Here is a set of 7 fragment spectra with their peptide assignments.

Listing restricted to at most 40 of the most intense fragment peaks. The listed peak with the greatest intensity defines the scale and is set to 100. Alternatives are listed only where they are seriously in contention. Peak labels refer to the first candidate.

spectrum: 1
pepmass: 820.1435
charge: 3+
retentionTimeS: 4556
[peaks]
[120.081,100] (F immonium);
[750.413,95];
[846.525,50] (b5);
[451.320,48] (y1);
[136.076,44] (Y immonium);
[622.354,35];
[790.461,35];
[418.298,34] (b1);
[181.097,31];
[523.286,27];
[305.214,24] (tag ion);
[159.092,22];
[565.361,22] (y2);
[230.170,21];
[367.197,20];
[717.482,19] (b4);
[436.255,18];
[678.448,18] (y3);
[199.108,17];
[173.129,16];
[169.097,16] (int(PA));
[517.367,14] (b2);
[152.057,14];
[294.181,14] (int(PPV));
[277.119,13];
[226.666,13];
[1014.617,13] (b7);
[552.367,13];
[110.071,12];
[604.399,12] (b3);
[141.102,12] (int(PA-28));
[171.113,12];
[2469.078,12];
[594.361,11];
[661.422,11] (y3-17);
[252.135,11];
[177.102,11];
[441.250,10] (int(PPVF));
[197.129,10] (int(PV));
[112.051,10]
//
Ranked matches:
#1 (tmtpro)-IVSLEPAYPPVFYLNK(tmtpro), near certain
Modifications: a TMTpro tag on the N-terminus and a TMTpro tag on K16
Source protein: Desmoglein-2 (DSG2, Q14126)

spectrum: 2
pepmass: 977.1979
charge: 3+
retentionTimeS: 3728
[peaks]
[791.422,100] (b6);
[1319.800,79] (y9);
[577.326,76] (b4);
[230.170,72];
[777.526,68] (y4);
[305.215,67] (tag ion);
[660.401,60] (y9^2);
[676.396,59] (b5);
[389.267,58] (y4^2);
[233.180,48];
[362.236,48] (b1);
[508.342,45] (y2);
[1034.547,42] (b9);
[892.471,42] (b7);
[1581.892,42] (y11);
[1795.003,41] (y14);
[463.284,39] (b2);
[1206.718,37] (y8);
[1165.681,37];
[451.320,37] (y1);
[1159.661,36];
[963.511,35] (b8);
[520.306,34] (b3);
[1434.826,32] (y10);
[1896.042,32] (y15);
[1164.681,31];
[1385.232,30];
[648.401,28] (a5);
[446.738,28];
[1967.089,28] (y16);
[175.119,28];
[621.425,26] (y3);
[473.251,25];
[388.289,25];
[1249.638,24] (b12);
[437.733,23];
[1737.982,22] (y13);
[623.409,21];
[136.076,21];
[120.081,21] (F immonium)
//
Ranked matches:
#1 (tmtpro)-GTGGVDTAATGGVFDISNLDRLGK(tmtpro), near certain
Modifications: a TMTpro tag on the N-terminus and a TMTpro tag on K24
Source protein: Creatine kinase U-type, mitochondrial (CKMT1A, P12532)

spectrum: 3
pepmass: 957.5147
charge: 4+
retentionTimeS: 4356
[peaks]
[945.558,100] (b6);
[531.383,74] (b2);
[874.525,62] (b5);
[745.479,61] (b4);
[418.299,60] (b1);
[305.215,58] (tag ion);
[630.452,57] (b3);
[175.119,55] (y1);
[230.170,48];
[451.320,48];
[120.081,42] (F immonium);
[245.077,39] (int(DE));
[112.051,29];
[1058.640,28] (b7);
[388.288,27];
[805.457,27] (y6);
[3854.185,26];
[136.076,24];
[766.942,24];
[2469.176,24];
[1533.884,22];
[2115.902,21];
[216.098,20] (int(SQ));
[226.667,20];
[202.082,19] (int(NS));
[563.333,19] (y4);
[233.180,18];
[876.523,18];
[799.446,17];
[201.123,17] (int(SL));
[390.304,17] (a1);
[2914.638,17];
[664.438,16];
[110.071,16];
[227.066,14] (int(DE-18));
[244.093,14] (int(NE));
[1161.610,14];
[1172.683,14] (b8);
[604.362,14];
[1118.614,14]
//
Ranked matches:
#1 (tmtpro)-LIVDEAINEDNSVVSLSQPK(tmtpro)M(ox)DELQLFR, very likely
Modifications: a TMTpro tag on the N-terminus, a TMTpro tag on K20 and oxidation on M21
Source protein: Transitional endoplasmic reticulum ATPase (VCP, P55072)

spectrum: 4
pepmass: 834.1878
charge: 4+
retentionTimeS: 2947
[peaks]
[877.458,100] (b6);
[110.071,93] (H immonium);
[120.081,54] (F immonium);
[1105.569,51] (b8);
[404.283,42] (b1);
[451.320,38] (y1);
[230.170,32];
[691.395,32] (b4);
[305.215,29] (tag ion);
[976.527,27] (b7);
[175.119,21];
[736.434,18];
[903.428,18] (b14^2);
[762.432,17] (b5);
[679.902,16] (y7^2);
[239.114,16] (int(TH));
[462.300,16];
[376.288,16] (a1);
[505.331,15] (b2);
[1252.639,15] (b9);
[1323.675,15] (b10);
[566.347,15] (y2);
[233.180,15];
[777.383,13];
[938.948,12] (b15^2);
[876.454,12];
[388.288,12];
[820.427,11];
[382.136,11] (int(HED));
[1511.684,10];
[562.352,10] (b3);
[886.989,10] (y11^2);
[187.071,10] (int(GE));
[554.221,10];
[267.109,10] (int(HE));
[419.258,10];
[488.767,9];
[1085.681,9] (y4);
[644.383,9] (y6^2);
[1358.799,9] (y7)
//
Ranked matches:
#1 (tmtpro)-VTGEADVEFATHEDAVAAMSK(tmtpro)DK(tmtpro), very likely
Modifications: a TMTpro tag on the N-terminus, a TMTpro tag on K21 and a TMTpro tag on K23
Source protein: Heterogeneous nuclear ribonucleoprotein H (HNRNPH1, P31943)

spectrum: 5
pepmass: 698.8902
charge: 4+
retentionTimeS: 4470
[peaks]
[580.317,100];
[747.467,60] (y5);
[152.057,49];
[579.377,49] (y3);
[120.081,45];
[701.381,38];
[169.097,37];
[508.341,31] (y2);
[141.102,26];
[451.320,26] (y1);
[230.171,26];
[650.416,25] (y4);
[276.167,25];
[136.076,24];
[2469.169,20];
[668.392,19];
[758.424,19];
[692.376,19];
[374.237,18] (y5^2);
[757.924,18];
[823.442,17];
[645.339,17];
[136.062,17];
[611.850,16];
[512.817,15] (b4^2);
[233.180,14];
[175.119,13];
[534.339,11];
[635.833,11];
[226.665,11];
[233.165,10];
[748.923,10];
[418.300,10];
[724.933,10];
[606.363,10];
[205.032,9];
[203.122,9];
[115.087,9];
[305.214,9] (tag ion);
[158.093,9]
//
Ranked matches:
#1 (tmtpro)-SK(tmtpro)AECEILM(ox)M(ox)VGLPAAGK(tmtpro), very likely
Modifications: a TMTpro tag on the N-terminus, a TMTpro tag on K2, oxidation on M9, oxidation on M10 and a TMTpro tag on K18
Source protein: Heterogeneous nuclear ribonucleoprotein U-like protein 1 (HNRNPUL1, Q9BUJ2)

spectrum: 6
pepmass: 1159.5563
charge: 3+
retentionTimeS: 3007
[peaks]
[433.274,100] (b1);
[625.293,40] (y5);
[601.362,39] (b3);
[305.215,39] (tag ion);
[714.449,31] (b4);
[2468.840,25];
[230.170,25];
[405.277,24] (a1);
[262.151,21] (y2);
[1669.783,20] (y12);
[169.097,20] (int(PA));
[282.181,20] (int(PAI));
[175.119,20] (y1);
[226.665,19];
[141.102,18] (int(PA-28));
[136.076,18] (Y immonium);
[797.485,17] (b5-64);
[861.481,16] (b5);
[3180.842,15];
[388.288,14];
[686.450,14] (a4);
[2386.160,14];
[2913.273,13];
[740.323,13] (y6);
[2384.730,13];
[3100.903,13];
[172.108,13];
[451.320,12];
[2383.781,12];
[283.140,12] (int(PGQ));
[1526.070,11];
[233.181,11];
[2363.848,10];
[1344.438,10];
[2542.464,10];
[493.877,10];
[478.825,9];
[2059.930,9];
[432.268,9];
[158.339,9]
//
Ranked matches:
#1 (tmtpro)-QPAIM(ox)PGQSYGLEDGSCSYK(tmtpro)DFSESR, very likely
Modifications: a TMTpro tag on the N-terminus, oxidation on M5 and a TMTpro tag on K20
Source protein: Heterogeneous nuclear ribonucleoprotein L (HNRNPL, P14866)

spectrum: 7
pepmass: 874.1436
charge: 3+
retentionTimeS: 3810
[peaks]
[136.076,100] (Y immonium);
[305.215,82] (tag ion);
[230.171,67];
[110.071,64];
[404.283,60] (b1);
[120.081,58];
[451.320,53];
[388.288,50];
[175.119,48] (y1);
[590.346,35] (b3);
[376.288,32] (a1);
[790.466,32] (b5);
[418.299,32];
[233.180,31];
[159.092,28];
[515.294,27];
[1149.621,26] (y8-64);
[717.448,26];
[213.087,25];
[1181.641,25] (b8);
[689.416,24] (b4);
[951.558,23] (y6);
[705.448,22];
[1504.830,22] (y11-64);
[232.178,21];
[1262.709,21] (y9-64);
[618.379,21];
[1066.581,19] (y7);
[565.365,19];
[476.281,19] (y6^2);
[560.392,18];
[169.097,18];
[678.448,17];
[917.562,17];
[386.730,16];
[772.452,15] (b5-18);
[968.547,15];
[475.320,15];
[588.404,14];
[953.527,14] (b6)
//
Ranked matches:
#1 (tmtpro)-VGEVTYVELLM(ox)DAEGK(tmtpro)SR, near certain
Modifications: a TMTpro tag on the N-terminus, oxidation on M11 and a TMTpro tag on K16
Source protein: Heterogeneous nuclear ribonucleoprotein M (HNRNPM, P52272)

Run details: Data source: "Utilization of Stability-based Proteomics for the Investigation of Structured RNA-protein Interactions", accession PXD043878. Sample organism: Homo sapiens. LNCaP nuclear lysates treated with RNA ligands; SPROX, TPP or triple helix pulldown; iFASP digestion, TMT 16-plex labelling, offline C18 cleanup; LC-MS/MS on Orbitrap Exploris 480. Recorded for this sample: strain: LNCaP; material: nuclear lysate. The proteins had been digested by trypsin. Peptides were fragmented with HCD and the spectra were recorded on Orbitrap Exploris 480.